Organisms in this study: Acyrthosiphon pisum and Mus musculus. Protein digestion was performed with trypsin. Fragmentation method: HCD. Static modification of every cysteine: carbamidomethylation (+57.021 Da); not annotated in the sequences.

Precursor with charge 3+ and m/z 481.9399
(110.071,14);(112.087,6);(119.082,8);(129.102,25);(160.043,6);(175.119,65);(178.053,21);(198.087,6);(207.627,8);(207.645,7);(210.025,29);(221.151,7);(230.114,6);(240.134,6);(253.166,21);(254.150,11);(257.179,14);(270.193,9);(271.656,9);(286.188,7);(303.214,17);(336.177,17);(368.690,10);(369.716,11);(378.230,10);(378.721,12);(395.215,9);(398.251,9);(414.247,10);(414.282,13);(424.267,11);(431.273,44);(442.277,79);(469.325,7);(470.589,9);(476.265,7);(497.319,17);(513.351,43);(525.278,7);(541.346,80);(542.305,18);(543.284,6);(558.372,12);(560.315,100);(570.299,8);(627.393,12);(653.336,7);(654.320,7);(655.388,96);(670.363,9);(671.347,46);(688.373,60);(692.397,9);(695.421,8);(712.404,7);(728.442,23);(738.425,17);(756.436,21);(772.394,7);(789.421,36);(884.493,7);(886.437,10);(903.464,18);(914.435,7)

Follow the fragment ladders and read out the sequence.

The precursor ion at m/z 481.9399 carries charge 3+, so its neutral mass is 1442.798 Da.

The y series goes from the C-terminus, and its starting value is water plus a proton (19.018):
y1 175.119: +156.101 = R
y2 303.214: +128.095 = K
y3 431.273: +128.059 = Q
y4 560.315: +129.042 = E
y5 688.373: +128.058 = Q
y6 789.421: +101.048 = T
y7 903.464: +114.043 = N
MH+ - last y ion: 540.34 = a gap (residues unknown)

The b-ion series, read from the N-terminus, with a start of 1.007 (one proton):
b2 270.193: +269.186 = a gap that fits L/I + R (order open)
b4 442.277: +172.084 = a gap that fits A + T (order open)
b5 541.346: +99.069 = V
b6 655.388: +114.042 = N
b7 756.436: +101.048 = T
b8 884.493: +128.057 = Q

Result: <269.186><172.084>VNTQEQKR, incomplete where a mass is shown.

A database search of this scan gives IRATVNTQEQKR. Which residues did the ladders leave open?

269.186 = IR (calculated 269.185)
172.084 = AT (calculated 172.085)
Its calculated mass is 1442.795 Da, and the precursor gives 1442.798.

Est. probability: 0.99
Fragment matches: y4 (560.32) | b6 (655.39) | b5 (541.35) | b4 (442.28) | y1 (175.12) | y5 (688.37) | y5-NH3 (671.35) | y3 (431.27) | a5 (513.35) | y6 (789.42) | a7 (728.44) | b7 (756.44) | b2-NH3 (253.17) | y7 (903.46) | y4-H2O (542.31) | y5-NH3++ (336.18) | b7-H2O (738.43) | y2 (303.21) | a4 (414.28) | a6 (627.39) | b7++ (378.72) | b7-H2O++ (369.72) | b4-H2O (424.27) | y3-NH3 (414.25) | y7-NH3 (886.44) | b2 (270.19) | y6++ (395.22) | y5-H2O (670.36) | y4-H2O++ (271.66) | y3-NH3++ (207.63) | precursor-NH3+++ (476.27) | y2-NH3 (286.19) | y6-NH3 (772.39) | b8 (884.49) | TQ internal (230.11) | y4-NH3 (543.28) | R-NH3 immonium (112.09)